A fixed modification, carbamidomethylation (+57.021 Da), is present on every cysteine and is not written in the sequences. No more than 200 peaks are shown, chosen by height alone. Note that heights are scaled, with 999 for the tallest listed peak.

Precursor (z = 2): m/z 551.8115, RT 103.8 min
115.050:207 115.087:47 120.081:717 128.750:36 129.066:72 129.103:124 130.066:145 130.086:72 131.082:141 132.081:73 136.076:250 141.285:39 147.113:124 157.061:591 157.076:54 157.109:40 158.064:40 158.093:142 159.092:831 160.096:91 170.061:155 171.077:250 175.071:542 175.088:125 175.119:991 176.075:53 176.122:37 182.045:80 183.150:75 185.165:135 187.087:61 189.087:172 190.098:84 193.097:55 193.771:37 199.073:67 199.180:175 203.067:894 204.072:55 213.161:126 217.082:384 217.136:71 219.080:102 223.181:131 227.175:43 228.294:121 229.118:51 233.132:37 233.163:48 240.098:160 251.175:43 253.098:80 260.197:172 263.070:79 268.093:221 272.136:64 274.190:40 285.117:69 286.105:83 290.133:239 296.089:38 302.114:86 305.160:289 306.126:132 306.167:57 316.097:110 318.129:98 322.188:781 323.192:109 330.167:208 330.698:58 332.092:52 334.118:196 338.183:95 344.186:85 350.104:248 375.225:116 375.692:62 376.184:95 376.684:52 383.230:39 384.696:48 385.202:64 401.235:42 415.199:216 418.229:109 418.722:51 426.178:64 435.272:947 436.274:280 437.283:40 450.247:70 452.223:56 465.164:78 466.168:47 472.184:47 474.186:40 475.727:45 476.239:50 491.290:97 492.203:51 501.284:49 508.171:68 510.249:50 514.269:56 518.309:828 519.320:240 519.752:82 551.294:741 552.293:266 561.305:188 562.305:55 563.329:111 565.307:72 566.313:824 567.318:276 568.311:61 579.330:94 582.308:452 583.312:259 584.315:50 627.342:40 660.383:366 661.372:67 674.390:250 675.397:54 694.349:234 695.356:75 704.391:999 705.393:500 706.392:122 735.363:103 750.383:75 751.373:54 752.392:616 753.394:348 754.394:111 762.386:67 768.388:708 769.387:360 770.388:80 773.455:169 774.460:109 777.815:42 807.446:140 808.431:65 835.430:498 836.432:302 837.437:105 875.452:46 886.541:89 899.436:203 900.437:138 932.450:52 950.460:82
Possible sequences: {"TDLVIWDLK": "90%"}
Error: +1.3 ppm | Explained intensity: 12% | Bond coverage: 8 of 8 | Protein's organism: Bombyx mori | Precursor neutral mass: 1101.608 Da | Order not shown by the fragments: none
Assignments:
147.113: y1+
260.197: y2+
375.225: y3+
561.305: y4+
674.390: y5+
773.455: y6+
886.541: y7+
501.284: y8++
217.082: b2+
330.167: b3+
129.103: y1-H2O+
130.086: y1-NH3+
199.073: b2-H2O+
189.087: a2+
159.092: imm W
160.096: imm W isotope
562.305: y4+ isotope
675.397: y5+ isotope
774.460: y6+ isotope
Likely interfering peptide: SDM[Oxidation]WMIFR, charge 2, m/z 551.25; its peaks: y1+ 175.119, b2+ 203.067, y2+ 322.188, b3+ 350.104, y3+ 435.272, y4+ 566.313, y5+ 752.392

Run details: The analysed material came from Bombyx mori. Sample details: material: whole animal; time: egg, freshly laid (white); stage: egg. Protein cleavage by trypsin. How were the spectra acquired? On Orbitrap Exploris 480, using HCD.